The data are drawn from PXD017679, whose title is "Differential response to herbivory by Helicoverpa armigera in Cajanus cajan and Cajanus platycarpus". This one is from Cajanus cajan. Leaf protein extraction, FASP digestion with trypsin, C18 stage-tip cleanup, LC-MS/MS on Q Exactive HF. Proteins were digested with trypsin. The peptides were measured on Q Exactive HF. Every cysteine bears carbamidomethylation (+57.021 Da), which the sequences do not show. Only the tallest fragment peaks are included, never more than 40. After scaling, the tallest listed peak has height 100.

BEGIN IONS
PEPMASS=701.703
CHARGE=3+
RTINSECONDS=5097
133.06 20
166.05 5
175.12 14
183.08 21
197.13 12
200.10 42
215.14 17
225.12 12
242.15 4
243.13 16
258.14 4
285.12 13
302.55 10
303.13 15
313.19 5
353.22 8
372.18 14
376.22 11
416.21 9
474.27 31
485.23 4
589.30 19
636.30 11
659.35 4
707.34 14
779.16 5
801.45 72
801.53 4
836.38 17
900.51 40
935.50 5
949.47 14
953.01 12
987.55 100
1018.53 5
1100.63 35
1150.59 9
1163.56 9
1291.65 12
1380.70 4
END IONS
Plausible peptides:
- AQLEELKKDVLEAMETQK	0.99
Mods: none | Elemental formula: C90H155N23O32S | Calculated mass: 2102.0929 Da | Bonds covered: 9 of 17 | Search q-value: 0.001 | From protein: ATP synthase 24 kDa subunit, mitochondrial (KK1_023912, A0A151TKJ5) | Species: Cajanus cajan | Precursor neutral mass: 2102.087 Da
Assignments: y3 376.22, y5 636.30, y6 707.34, y7 836.38, y8 949.47, y10 1163.56, y11 1291.65, b2 200.10, b3 313.19, y2-NH3 258.14, b2-NH3 183.08, int(LEE) 372.18